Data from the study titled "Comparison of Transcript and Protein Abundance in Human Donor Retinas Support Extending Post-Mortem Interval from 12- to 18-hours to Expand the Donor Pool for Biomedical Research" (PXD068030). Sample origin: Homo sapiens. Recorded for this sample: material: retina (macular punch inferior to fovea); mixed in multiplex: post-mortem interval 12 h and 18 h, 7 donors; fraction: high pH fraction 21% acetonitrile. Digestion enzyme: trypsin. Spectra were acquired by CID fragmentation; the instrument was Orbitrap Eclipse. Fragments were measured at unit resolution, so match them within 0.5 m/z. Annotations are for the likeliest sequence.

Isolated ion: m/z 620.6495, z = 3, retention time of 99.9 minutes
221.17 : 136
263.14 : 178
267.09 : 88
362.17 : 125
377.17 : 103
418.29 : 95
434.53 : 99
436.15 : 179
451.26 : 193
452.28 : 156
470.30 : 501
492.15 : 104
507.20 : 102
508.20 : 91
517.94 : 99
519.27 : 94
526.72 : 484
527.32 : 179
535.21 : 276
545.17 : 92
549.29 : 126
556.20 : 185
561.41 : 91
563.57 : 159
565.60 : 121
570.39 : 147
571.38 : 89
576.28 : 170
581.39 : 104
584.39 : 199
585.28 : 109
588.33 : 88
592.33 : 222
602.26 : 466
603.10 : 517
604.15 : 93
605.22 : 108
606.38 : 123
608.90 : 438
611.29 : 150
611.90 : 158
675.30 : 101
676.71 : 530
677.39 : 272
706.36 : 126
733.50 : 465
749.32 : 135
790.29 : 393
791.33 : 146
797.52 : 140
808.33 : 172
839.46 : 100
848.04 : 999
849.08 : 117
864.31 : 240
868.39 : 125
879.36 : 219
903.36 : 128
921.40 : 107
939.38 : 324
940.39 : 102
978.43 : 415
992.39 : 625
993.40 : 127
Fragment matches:
267.09: y(2)
808.33: y(7)
992.39: y(9)
418.29: b(1)
581.39: b(2)
868.39: b(5)
939.38: b(6)
470.30: b(6)^2+
526.72: b(7)^2+
584.39: b(8)^2+
676.71: b(10)^2+
733.50: b(11)^2+
797.52: b(12)^2+
848.04: b(13)^2+
675.30: y(6)-H2O
921.40: y(8) or b(6)-H2O
940.39: b(6) iso1
993.40: y(9) iso1
Putative IDs:
#1 (tmtpro)-LYGDDALDNALQTF (secure, 99%)
Modified residues: a TMTpro tag on the N-terminus
Elemental formula: C77[13C]7H127N17[15N]2O28
Calculated monoisotopic mass: 1858.9273 Da
Share of listed intensity explained: 40%
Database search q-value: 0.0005
Protein match: Exportin-7 (XPO7, Q9UIA9)
Species: Homo sapiens
Observed mass: 1858.927 Da
Cleavage: one end was not made by the enzyme
Stretches of unproven order: G3-D5, N9-A10